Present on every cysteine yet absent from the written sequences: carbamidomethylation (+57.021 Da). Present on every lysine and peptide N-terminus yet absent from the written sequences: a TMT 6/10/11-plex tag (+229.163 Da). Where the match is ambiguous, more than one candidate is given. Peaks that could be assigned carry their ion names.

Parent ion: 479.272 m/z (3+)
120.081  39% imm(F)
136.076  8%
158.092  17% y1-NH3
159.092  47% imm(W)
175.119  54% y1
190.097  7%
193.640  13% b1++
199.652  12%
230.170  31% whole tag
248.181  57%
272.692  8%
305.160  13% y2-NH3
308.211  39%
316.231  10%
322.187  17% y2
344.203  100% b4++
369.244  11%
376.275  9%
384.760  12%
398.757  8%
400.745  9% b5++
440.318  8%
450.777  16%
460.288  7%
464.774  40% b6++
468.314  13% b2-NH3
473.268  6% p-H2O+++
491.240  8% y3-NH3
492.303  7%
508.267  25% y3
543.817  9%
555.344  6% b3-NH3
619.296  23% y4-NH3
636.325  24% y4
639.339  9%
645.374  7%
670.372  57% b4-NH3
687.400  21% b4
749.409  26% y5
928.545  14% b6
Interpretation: RVSDIQWFR - 0.99
Mods: only the fixed ones | Species: Homo sapiens | Observed mass: 1434.794 Da | Residues whose order the peaks leave open: V2-D4

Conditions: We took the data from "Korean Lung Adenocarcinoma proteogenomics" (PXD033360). The sample was prepared from Homo sapiens. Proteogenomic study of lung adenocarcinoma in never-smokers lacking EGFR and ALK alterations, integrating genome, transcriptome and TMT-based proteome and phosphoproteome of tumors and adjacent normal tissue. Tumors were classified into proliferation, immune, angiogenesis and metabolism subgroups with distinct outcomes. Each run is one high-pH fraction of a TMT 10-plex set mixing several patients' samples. Digested with trypsin. Data were collected with HCD fragmentation on Q Exactive.